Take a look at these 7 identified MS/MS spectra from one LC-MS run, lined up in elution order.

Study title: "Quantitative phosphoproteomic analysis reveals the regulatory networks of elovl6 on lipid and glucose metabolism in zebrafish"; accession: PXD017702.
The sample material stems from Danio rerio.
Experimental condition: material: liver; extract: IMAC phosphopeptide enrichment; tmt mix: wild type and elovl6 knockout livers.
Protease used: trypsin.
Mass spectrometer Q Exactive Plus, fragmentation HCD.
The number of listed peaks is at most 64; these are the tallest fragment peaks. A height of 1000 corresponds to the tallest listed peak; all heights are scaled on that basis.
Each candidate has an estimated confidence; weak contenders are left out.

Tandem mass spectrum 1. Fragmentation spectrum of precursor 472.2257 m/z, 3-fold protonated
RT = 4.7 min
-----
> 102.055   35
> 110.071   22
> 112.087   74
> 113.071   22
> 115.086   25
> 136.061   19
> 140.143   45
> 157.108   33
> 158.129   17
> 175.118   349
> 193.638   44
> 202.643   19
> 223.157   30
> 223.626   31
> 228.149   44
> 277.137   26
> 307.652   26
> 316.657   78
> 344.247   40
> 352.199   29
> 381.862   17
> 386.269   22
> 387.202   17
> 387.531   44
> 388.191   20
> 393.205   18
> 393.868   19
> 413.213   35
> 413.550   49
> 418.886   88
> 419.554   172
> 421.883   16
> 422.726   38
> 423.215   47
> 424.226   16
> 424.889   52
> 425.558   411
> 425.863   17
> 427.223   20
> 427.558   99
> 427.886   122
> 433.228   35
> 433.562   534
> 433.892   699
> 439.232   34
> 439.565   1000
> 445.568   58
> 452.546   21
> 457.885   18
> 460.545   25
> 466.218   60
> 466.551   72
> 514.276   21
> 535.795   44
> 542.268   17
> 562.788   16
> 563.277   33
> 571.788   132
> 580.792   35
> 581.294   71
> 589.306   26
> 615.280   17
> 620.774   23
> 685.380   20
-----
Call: (tmt)-RS(ph)TEGERDR
Estimated confidence: 0.95
Competing matches: nothing close
Taxon: Danio rerio
Observed mass: 1413.655 Da
Peaks accounted for:
-----
> 102.055   35 immonium E
> 110.071   22 unknown
> 112.087   74 immonium R-NH3
> 113.071   22 unknown
> 115.086   25 unknown
> 136.061   19 unknown
> 140.143   45 unknown
> 157.108   33 y1-H2O
> 158.129   17 unknown
> 175.118   349 y1
> 193.638   44 b1^2
> 202.643   19 unknown
> 223.157   30 unknown
> 223.626   31 y3^2
> 228.149   44 b2-H3PO4^2
> 277.137   26 b2^2
> 307.652   26 y5-H2O^2
> 316.657   78 y5^2
> 344.247   40 unknown
> 352.199   29 unknown
> 381.862   17 unknown
> 386.269   22 b1
> 387.202   17 unknown
> 387.531   44 unknown
> 388.191   20 unknown
> 393.205   18 unknown
> 393.868   19 unknown
> 413.213   35 unknown
> 413.550   49 unknown
> 418.886   88 unknown
> 419.554   172 unknown
> 421.883   16 unknown
> 422.726   38 unknown
> 423.215   47 unknown
> 424.226   16 unknown
> 424.889   52 unknown
> 425.558   411 unknown
> 425.863   17 unknown
> 427.223   20 unknown
> 427.558   99 unknown
> 427.886   122 unknown
> 433.228   35 unknown
> 433.562   534 unknown
> 433.892   699 unknown
> 439.232   34 unknown
> 439.565   1000 prec-H3PO4^3
> 445.568   58 unknown
> 452.546   21 unknown
> 457.885   18 unknown
> 460.545   25 unknown
> 466.218   60 prec-H2O^3
> 466.551   72 prec-NH3^3
> 514.276   21 b7-H3PO4^2
> 535.795   44 unknown
> 542.268   17 unknown
> 562.788   16 unknown
> 563.277   33 unknown
> 571.788   132 b8-H3PO4^2
> 580.792   35 unknown
> 581.294   71 unknown
> 589.306   26 unknown
> 615.280   17 y5-NH3
> 620.774   23 b8^2
> 685.380   20 b4-H3PO4
-----

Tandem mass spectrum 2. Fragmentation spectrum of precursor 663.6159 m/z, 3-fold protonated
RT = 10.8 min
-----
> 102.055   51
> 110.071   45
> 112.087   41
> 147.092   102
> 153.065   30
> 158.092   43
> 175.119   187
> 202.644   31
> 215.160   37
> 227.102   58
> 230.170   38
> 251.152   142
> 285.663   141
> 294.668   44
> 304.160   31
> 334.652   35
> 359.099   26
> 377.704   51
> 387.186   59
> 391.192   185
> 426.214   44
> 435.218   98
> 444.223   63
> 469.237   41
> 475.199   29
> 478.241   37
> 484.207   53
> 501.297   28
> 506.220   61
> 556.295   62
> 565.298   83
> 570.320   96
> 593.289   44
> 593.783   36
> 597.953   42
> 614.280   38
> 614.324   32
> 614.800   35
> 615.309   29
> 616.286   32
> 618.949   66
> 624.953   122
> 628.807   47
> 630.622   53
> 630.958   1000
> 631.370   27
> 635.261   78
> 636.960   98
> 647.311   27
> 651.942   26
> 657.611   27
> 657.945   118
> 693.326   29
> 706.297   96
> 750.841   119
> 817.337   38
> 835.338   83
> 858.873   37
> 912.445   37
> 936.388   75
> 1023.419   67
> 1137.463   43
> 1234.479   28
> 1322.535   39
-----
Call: (tmt)-RDS(ph)PSNSTEAEDSER
Estimated confidence: 0.98
Competing matches: nothing close
Taxon: Danio rerio
Observed mass: 1987.826 Da
Peaks accounted for:
-----
> 102.055   51 immonium E
> 110.071   45 unknown
> 112.087   41 immonium R-NH3
> 147.092   102 unknown
> 153.065   30 unknown
> 158.092   43 y1-NH3
> 175.119   187 y1
> 202.644   31 unknown
> 215.160   37 unknown
> 227.102   58 unknown
> 230.170   38 whole tag
> 251.152   142 b2^2
> 285.663   141 b3-H3PO4^2
> 294.668   44 unknown
> 304.160   31 y2
> 334.652   35 b3^2
> 359.099   26 unknown
> 377.704   51 b5-H3PO4^2
> 387.186   59 unknown
> 391.192   185 y3
> 426.214   44 unknown
> 435.218   98 unknown
> 444.223   63 unknown
> 469.237   41 unknown
> 475.199   29 b6-NH3^2
> 478.241   37 b7-H3PO4^2
> 484.207   53 unknown
> 501.297   28 b2
> 506.220   61 y4
> 556.295   62 unknown
> 565.298   83 unknown
> 570.320   96 b3-H3PO4
> 593.289   44 b9-H3PO4^2
> 593.783   36 unknown
> 597.953   42 unknown
> 614.280   38 unknown
> 614.324   32 unknown
> 614.800   35 unknown
> 615.309   29 unknown
> 616.286   32 unknown
> 618.949   66 unknown
> 624.953   122 unknown
> 628.807   47 b10-H3PO4^2
> 630.622   53 unknown
> 630.958   1000 prec-H3PO4^3
> 631.370   27 unknown
> 635.261   78 y5
> 636.960   98 unknown
> 647.311   27 unknown
> 651.942   26 unknown
> 657.611   27 prec-H2O^3
> 657.945   118 prec-NH3^3
> 693.326   29 b11-H3PO4^2
> 706.297   96 y6
> 750.841   119 b12-H3PO4^2
> 817.337   38 y7-H2O
> 835.338   83 y7
> 858.873   37 b14-H3PO4^2
> 912.445   37 unknown
> 936.388   75 y8
> 1023.419   67 y9
> 1137.463   43 y10
> 1234.479   28 unknown
> 1322.535   39 unknown
-----

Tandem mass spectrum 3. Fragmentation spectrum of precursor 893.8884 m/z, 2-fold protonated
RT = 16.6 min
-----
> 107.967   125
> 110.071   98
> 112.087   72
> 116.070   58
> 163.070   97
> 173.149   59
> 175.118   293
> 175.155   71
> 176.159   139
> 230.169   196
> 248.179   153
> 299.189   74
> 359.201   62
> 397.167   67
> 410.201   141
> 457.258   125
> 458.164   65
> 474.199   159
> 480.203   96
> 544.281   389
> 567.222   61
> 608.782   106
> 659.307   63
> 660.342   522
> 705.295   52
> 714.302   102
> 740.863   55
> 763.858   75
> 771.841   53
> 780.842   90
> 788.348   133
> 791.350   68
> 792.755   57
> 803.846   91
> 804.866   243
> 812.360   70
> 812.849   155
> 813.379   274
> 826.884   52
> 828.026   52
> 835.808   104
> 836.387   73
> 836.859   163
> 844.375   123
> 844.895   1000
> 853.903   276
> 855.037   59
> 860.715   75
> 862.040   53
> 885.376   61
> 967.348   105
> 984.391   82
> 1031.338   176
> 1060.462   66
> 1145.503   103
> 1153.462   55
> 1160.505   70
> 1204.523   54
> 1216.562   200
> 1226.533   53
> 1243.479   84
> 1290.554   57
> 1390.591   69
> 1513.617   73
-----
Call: (tmt)-S(ph)TESVADEDGQPSR
Estimated confidence: 0.99
Competing matches: nothing close
Taxon: Danio rerio
Observed mass: 1785.762 Da
Peaks accounted for:
-----
> 107.967   125 unknown
> 110.071   98 unknown
> 112.087   72 immonium R-NH3
> 116.070   58 unknown
> 163.070   97 unknown
> 173.149   59 unknown
> 175.118   293 y1
> 175.155   71 unknown
> 176.159   139 unknown
> 230.169   196 whole tag
> 248.179   153 unknown
> 299.189   74 unknown
> 359.201   62 y3
> 397.167   67 b1
> 410.201   141 unknown
> 457.258   125 unknown
> 458.164   65 unknown
> 474.199   159 unknown
> 480.203   96 b2-H2O
> 544.281   389 y5
> 567.222   61 unknown
> 608.782   106 unknown
> 659.307   63 y6
> 660.342   522 unknown
> 705.295   52 unknown
> 714.302   102 unknown
> 740.863   55 unknown
> 763.858   75 unknown
> 771.841   53 unknown
> 780.842   90 unknown
> 788.348   133 y7
> 791.350   68 unknown
> 792.755   57 unknown
> 803.846   91 unknown
> 804.866   243 unknown
> 812.360   70 unknown
> 812.849   155 unknown
> 813.379   274 unknown
> 826.884   52 unknown
> 828.026   52 unknown
> 835.808   104 unknown
> 836.387   73 unknown
> 836.859   163 unknown
> 844.375   123 unknown
> 844.895   1000 prec-H3PO4^2
> 853.903   276 unknown
> 855.037   59 unknown
> 860.715   75 unknown
> 862.040   53 unknown
> 885.376   61 prec-NH3^2
> 967.348   105 unknown
> 984.391   82 unknown
> 1031.338   176 unknown
> 1060.462   66 unknown
> 1145.503   103 b9-H3PO4
> 1153.462   55 unknown
> 1160.505   70 y11
> 1204.523   54 unknown
> 1216.562   200 unknown
> 1226.533   53 unknown
> 1243.479   84 b9
> 1290.554   57 unknown
> 1390.591   69 y13
> 1513.617   73 unknown
-----

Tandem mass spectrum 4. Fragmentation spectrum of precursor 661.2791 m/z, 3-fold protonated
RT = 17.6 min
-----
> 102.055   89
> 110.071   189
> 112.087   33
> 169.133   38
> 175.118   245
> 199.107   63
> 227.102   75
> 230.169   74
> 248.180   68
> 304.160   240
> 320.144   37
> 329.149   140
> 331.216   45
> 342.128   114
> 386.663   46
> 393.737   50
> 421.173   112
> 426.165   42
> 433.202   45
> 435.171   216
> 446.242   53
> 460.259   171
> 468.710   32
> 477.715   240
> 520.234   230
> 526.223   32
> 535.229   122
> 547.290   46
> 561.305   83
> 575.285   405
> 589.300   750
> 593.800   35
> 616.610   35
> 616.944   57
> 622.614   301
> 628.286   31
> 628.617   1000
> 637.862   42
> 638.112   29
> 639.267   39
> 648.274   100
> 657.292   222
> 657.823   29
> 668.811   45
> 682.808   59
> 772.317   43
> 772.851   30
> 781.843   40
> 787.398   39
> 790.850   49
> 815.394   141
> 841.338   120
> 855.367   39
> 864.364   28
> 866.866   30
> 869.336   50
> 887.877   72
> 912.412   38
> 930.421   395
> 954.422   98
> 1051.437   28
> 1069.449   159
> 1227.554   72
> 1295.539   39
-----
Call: (tmt)-TEEPEDLS(ph)DHSEER
Estimated confidence: 0.99
Competing matches: nothing close
Taxon: Danio rerio
Observed mass: 1980.815 Da
Peaks accounted for:
-----
> 102.055   89 immonium E
> 110.071   189 immonium H
> 112.087   33 immonium R-NH3
> 169.133   38 unknown
> 175.118   245 y1
> 199.107   63 int. EP-CO
> 227.102   75 int. EP
> 230.169   74 whole tag
> 248.180   68 unknown
> 304.160   240 y2
> 320.144   37 y5-H2O^2
> 329.149   140 y5^2
> 331.216   45 b1
> 342.128   114 int. PED
> 386.663   46 y6^2
> 393.737   50 unknown
> 421.173   112 y7-H3PO4^2
> 426.165   42 unknown
> 433.202   45 y3
> 435.171   216 unknown
> 446.242   53 unknown
> 460.259   171 b2
> 468.710   32 unknown
> 477.715   240 y8-H3PO4^2
> 520.234   230 y4
> 526.223   32 unknown
> 535.229   122 y9-H3PO4^2
> 547.290   46 unknown
> 561.305   83 a3
> 575.285   405 unknown
> 589.300   750 b3
> 593.800   35 unknown
> 616.610   35 unknown
> 616.944   57 unknown
> 622.614   301 unknown
> 628.286   31 unknown
> 628.617   1000 prec-H3PO4^3
> 637.862   42 unknown
> 638.112   29 unknown
> 639.267   39 unknown
> 648.274   100 y11-H3PO4^2
> 657.292   222 y5
> 657.823   29 unknown
> 668.811   45 unknown
> 682.808   59 b10-H3PO4^2
> 772.317   43 y6
> 772.851   30 unknown
> 781.843   40 unknown
> 787.398   39 a5
> 790.850   49 b12-H3PO4^2
> 815.394   141 b5
> 841.338   120 y7-H3PO4
> 855.367   39 b13-H3PO4^2
> 864.364   28 unknown
> 866.866   30 unknown
> 869.336   50 unknown
> 887.877   72 unknown
> 912.412   38 b6-H2O
> 930.421   395 b6
> 954.422   98 y8-H3PO4
> 1051.437   28 unknown
> 1069.449   159 y9-H3PO4
> 1227.554   72 b9-H3PO4
> 1295.539   39 y11-H3PO4
-----

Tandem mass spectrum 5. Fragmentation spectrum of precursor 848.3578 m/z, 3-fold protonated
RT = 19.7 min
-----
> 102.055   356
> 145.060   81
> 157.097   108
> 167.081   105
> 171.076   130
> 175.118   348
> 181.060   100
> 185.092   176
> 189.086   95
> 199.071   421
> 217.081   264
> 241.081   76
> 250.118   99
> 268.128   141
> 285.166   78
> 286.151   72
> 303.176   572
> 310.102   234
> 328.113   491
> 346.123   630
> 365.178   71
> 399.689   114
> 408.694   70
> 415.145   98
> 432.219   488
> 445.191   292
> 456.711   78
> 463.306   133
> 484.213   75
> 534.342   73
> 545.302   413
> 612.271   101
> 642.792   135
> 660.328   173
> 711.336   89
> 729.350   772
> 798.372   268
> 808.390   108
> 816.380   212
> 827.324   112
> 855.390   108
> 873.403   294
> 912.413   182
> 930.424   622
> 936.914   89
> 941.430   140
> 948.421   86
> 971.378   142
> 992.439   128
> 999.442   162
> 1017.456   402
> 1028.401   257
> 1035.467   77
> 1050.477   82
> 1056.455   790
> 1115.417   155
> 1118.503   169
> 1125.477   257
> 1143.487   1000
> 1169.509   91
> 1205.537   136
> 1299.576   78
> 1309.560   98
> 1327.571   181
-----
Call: (ac)-SSEVQRPDDSPSTSGGSS(ph)DIEQR
Estimated confidence: 0.95
Competing matches: (ac)-SSEVQRPDDSPSTSGGS(ph)SDIEQR 0.05
Taxon: Danio rerio
Observed mass: 2542.052 Da
Peaks accounted for (best match):
-----
> 102.055   356 a1
> 145.060   81 int. SG
> 157.097   108 int. SP-CO
> 167.081   105 int. SP-H2O
> 171.076   130 unknown
> 175.118   348 y1
> 181.060   100 unknown
> 185.092   176 int. SP
> 189.086   95 a2
> 199.071   421 b2-H2O
> 217.081   264 b2
> 241.081   76 unknown
> 250.118   99 unknown
> 268.128   141 unknown
> 285.166   78 y2-H2O
> 286.151   72 y2-NH3
> 303.176   572 y2
> 310.102   234 unknown
> 328.113   491 b3-H2O
> 346.123   630 b3
> 365.178   71 b6^2
> 399.689   114 unknown
> 408.694   70 y7-H3PO4^2
> 415.145   98 int. PDDS
> 432.219   488 y3
> 445.191   292 b4
> 456.711   78 unknown
> 463.306   133 unknown
> 484.213   75 int. RPDD
> 534.342   73 unknown
> 545.302   413 y4
> 612.271   101 unknown
> 642.792   135 unknown
> 660.328   173 y5
> 711.336   89 b6-H2O
> 729.350   772 b6
> 798.372   268 unknown
> 808.390   108 b7-H2O
> 816.380   212 y7-H3PO4
> 827.324   112 y6
> 855.390   108 unknown
> 873.403   294 y8-H3PO4
> 912.413   182 unknown
> 930.424   622 y9-H3PO4
> 936.914   89 y18-H3PO4^2
> 941.430   140 b8
> 948.421   86 unknown
> 971.378   142 y8
> 992.439   128 unknown
> 999.442   162 unknown
> 1017.456   402 y10-H3PO4
> 1028.401   257 y9
> 1035.467   77 unknown
> 1050.477   82 y20-H3PO4^2
> 1056.455   790 b9
> 1115.417   155 unknown
> 1118.503   169 y11-H3PO4
> 1125.477   257 b10-H2O
> 1143.487   1000 b10
> 1169.509   91 unknown
> 1205.537   136 y12-H3PO4
> 1299.576   78 a12
> 1309.560   98 b12-H2O
> 1327.571   181 b12
-----

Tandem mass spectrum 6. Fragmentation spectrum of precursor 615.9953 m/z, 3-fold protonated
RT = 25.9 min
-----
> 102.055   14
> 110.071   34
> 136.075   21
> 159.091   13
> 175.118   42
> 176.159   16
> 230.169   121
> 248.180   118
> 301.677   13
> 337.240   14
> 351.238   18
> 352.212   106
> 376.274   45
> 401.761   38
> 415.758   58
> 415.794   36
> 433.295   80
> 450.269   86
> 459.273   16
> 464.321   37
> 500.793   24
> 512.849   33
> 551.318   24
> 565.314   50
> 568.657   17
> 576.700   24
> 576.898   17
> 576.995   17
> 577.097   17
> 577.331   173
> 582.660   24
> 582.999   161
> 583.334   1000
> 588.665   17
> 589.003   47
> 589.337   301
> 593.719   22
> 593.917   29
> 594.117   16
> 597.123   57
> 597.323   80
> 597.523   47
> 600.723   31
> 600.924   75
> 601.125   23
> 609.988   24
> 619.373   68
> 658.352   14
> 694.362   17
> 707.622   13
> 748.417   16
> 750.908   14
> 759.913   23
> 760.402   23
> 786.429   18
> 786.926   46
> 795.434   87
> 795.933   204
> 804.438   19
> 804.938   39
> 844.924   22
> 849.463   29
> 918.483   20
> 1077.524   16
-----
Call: (tmt)-K(tmt)NES(ph)TEWGK(tmt)
Estimated confidence: 0.95
Competing matches: nothing close
Taxon: Danio rerio
Observed mass: 1844.964 Da
Peaks accounted for:
-----
> 102.055   14 immonium E
> 110.071   34 unknown
> 136.075   21 unknown
> 159.091   13 immonium W
> 175.118   42 unknown
> 176.159   16 unknown
> 230.169   121 whole tag
> 248.180   118 unknown
> 301.677   13 y3-NH3^2
> 337.240   14 unknown
> 351.238   18 b2^2
> 352.212   106 unknown
> 376.274   45 y1
> 401.761   38 unknown
> 415.758   58 b3^2
> 415.794   36 unknown
> 433.295   80 y2
> 450.269   86 b4-H3PO4^2
> 459.273   16 unknown
> 464.321   37 unknown
> 500.793   24 b5-H3PO4^2
> 512.849   33 unknown
> 551.318   24 unknown
> 565.314   50 b6-H3PO4^2
> 568.657   17 unknown
> 576.700   24 unknown
> 576.898   17 unknown
> 576.995   17 unknown
> 577.097   17 unknown
> 577.331   173 unknown
> 582.660   24 unknown
> 582.999   161 unknown
> 583.334   1000 prec-H3PO4^3
> 588.665   17 unknown
> 589.003   47 unknown
> 589.337   301 unknown
> 593.719   22 unknown
> 593.917   29 unknown
> 594.117   16 unknown
> 597.123   57 unknown
> 597.323   80 unknown
> 597.523   47 unknown
> 600.723   31 unknown
> 600.924   75 unknown
> 601.125   23 unknown
> 609.988   24 prec-H2O^3
> 619.373   68 y3
> 658.352   14 b7-H3PO4^2
> 694.362   17 unknown
> 707.622   13 unknown
> 748.417   16 y4
> 750.908   14 unknown
> 759.913   23 unknown
> 760.402   23 unknown
> 786.429   18 unknown
> 786.926   46 unknown
> 795.434   87 unknown
> 795.933   204 unknown
> 804.438   19 unknown
> 804.938   39 unknown
> 844.924   22 unknown
> 849.463   29 y5
> 918.483   20 y6-H3PO4
> 1077.524   16 unknown
-----

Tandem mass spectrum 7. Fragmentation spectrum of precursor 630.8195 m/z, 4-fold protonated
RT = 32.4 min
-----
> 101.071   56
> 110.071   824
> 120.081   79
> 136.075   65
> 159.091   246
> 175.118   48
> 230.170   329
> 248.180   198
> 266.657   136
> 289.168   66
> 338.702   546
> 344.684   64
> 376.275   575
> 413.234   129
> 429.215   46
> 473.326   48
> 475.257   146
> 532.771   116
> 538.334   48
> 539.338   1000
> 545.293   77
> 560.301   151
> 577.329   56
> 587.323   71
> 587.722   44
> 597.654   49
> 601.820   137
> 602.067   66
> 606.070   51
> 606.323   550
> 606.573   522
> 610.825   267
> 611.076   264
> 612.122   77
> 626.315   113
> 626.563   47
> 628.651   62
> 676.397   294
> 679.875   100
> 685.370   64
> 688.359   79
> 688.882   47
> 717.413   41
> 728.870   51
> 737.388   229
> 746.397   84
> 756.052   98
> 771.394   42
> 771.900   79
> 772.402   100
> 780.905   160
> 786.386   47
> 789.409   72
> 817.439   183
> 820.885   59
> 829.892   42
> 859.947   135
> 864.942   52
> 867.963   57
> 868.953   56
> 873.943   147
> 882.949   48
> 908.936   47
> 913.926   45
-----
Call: (tmt)-GGS(ph)FQTPK(tmt)DDSWHYK(tmt)
Estimated confidence: 0.99
Competing matches: nothing close
Taxon: Danio rerio
Observed mass: 2519.249 Da
Peaks accounted for:
-----
> 101.071   56 immonium Q
> 110.071   824 immonium H
> 120.081   79 immonium F
> 136.075   65 immonium Y
> 159.091   246 immonium W
> 175.118   48 unknown
> 230.170   329 whole tag
> 248.180   198 unknown
> 266.657   136 unknown
> 289.168   66 unknown
> 338.702   546 y3^2
> 344.684   64 unknown
> 376.275   575 y1
> 413.234   129 b3-H3PO4
> 429.215   46 unknown
> 473.326   48 unknown
> 475.257   146 y5^2
> 532.771   116 y6^2
> 538.334   48 unknown
> 539.338   1000 y2
> 545.293   77 y9^3
> 560.301   151 b4-H3PO4
> 577.329   56 unknown
> 587.323   71 unknown
> 587.722   44 unknown
> 597.654   49 unknown
> 601.820   137 unknown
> 602.067   66 unknown
> 606.070   51 unknown
> 606.323   550 prec-H3PO4^4
> 606.573   522 prec-H3PO4^4 M+1
> 610.825   267 unknown
> 611.076   264 unknown
> 612.122   77 unknown
> 626.315   113 prec-H2O^4
> 626.563   47 prec-NH3^4
> 628.651   62 unknown
> 676.397   294 y3
> 679.875   100 b9-H3PO4^2
> 685.370   64 int. PK(tmt)DD
> 688.359   79 b5-H3PO4
> 688.882   47 unknown
> 717.413   41 unknown
> 728.870   51 b9^2
> 737.388   229 b10-H3PO4^2
> 746.397   84 unknown
> 756.052   98 unknown
> 771.394   42 unknown
> 771.900   79 unknown
> 772.402   100 int. PK(tmt)DDS
> 780.905   160 b11-H3PO4^2
> 786.386   47 unknown
> 789.409   72 b6-H3PO4
> 817.439   183 y9^2
> 820.885   59 b11-H2O^2
> 829.892   42 b11^2
> 859.947   135 unknown
> 864.942   52 unknown
> 867.963   57 y10^2
> 868.953   56 unknown
> 873.943   147 b12-H3PO4^2
> 882.949   48 unknown
> 908.936   47 unknown
> 913.926   45 b12-H2O^2
-----